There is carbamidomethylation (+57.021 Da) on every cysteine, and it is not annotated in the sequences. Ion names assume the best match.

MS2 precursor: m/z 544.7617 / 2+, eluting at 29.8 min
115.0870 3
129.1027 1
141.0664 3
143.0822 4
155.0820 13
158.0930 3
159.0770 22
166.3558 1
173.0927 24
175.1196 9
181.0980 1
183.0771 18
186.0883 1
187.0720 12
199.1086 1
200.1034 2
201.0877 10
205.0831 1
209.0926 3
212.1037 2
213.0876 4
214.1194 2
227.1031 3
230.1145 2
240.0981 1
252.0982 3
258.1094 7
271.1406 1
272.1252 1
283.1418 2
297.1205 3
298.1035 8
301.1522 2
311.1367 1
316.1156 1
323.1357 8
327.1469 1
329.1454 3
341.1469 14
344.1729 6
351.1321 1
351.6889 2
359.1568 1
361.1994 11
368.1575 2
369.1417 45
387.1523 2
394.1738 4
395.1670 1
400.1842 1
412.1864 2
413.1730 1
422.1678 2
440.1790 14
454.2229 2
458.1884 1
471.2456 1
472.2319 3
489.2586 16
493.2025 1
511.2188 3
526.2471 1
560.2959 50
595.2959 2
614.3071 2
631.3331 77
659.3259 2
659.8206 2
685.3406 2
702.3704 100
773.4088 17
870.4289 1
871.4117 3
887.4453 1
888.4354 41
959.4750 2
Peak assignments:
| m/z | ion |
|---|---|
| 175.1196 | y(1) +R |
| 361.1994 | y(2) +W |
| 489.2586 | y(3) +Q |
| 560.2959 | y(4) +A |
| 631.3331 | y(5) +A |
| 702.3704 | y(6) +A |
| 351.6889 | y(6)++ |
| 773.4088 | y(7) +A |
| 888.4354 | y(8) +N[Deamidated] |
| 959.4750 | y(9) +A |
| 201.0877 | b(2) +EA |
| 316.1156 | b(3) +N[Deamidated] |
| 387.1523 | b(4) +A |
| 458.1884 | b(5) +A |
| 158.0930 | y(1)-NH3 |
| 344.1729 | y(2)-NH3 |
| 471.2456 | y(3)-H2O |
| 472.2319 | y(3)-NH3 |
| 614.3071 | y(5)-NH3 |
| 685.3406 | y(6)-NH3 |
| 871.4117 | y(8)-NH3 |
| 183.0771 | b(2)-H2O |
| 298.1035 | b(3)-H2O |
| 369.1417 | b(4)-H2O |
| 440.1790 | b(5)-H2O |
| 511.2188 | b(6)-H2O |
| 173.0927 | a(2) |
| 359.1568 | a(4) |
| 115.0870 | int(AA-CO) |
| 143.0822 | int(AA) |
| 159.0770 | int(AN[Deamidated]-CO) |
| 187.0720 | int(AN[Deamidated]) |
| 200.1034 | int(AQ) |
| 214.1194 | int(AAA) |
| 258.1094 | int(AN[Deamidated]A) |
| 271.1406 | int(AAQ) |
| 329.1454 | int(AN[Deamidated]AA) |
Possible peptides:
- EAN[Deamidated]AAAAQWR - 99%
Precursor mass error: +3.8 ppm | Explained intensity: 84% | Bond coverage: 9 of 9 | Protein's organism: Homo sapiens

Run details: The specimen is from Homo sapiens. Protease for the digest: trypsin. Spectra were acquired by HCD fragmentation.